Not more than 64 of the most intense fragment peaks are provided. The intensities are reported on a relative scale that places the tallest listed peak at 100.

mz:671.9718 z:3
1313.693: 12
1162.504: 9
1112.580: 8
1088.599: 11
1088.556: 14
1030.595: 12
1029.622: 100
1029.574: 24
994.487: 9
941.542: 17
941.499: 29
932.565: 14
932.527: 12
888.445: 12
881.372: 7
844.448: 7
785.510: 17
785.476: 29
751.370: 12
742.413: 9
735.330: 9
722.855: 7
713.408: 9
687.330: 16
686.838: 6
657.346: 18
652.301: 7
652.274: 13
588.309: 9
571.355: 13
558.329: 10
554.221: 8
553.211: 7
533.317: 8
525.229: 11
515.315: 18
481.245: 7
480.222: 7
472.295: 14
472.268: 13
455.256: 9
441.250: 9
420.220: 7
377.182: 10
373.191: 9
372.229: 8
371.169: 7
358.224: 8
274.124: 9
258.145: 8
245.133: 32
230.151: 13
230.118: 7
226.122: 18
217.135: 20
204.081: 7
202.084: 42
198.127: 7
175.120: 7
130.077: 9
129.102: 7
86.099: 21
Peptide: [Gln->pyro-Glu]-QWLC[Carbamidomethyl]APLC[Carbamidomethyl]NHYAINDR - 90%
Modifications: cyclisation to pyroglutamate on the N-terminus, carbamidomethylation on C4 and carbamidomethylation on C8 | Chemical formula: C88H128N26O25S2 | Monoisotopic mass: 2012.8985 Da | Intensity explained: 9% | Cleavages seen: 6 of 15 | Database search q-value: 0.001 | Organism: Homo sapiens | Measured neutral mass: 2012.894 Da | Order not shown by the fragments: Q1-A5, P6-L7, C8-N9, A12-D15
Identified fragments:
86.099: L/I immonium
175.120: y1
588.309: y5
686.838: y11(2+)
751.370: y6
888.445: y7
1162.504: y9

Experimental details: Species of origin: Homo sapiens. Recorded for this sample: material: induced pluripotent stem cells; strain: 32R1-P32. The proteins underwent trypsin digestion. Note that the instrument was TripleTOF 5600.